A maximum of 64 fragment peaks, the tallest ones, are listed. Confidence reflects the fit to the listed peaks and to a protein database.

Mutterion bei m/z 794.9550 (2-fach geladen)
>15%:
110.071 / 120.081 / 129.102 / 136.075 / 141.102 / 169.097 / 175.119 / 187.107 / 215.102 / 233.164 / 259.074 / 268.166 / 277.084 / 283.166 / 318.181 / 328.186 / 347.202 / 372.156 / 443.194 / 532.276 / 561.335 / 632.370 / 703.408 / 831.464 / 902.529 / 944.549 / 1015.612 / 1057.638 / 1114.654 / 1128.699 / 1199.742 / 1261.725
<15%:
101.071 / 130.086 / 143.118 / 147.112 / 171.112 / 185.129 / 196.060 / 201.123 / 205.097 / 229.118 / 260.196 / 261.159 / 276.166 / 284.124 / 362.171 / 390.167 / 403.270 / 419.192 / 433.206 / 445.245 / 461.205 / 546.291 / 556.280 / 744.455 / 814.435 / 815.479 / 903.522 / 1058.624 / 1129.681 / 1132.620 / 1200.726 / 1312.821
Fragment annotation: [(175.12, "y(1)"), (276.17, "y(2)"), (347.20, "y(3)"), (561.34, "y(5)"), (632.37, "y(6)"), (703.41, "y(7)"), (831.46, "y(8)"), (944.55, "y(9)"), (1057.64, "y(10)"), (1114.65, "y(11)"), (1261.73, "y(12)"), (215.10, "b(2)"), (328.19, "b(3)"), (532.28, "b(5)"), (814.44, "y(8)-NH3"), (187.11, "a(2)"), (143.12, "int GL-CO"), (171.11, "int GL"), (185.13, "int IA"), (205.10, "int FG"), (233.16, "int LF-CO"), (261.16, "int LF"), (318.18, "int LFG"), (101.07, "imm(Q)"), (120.08, "imm(F)")]
Top hit: DVLFGLLQAATIATR
Match confidence: firm
Other possibilities: nothing close
PTMs: none
Formula: C72H121N19O21
Calculated monoisotopic mass: 1587.8984 Da
Error: -1.9 ppm
Intensity explained: 57%
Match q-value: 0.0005
From protein: Acyl-coenzyme A oxidase (Dmel\CG4586, Q9W3U0)
Position in protein: 306-320
Taxon: Drosophila melanogaster

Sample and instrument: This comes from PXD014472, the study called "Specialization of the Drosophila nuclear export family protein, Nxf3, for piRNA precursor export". The biological source of the sample is Drosophila melanogaster. Recorded for this sample: strain: w1118; material: ovary; genotype: wild type (control); time: 3-5 days old; treatment: Nxf3 immunoprecipitation; extract: anti-Nxf3 immunoprecipitate, on-bead trypsin digest. Proteolysis was carried out with trypsin. The mass spectrometer used was Q Exactive HF, with HCD as the fragmentation method.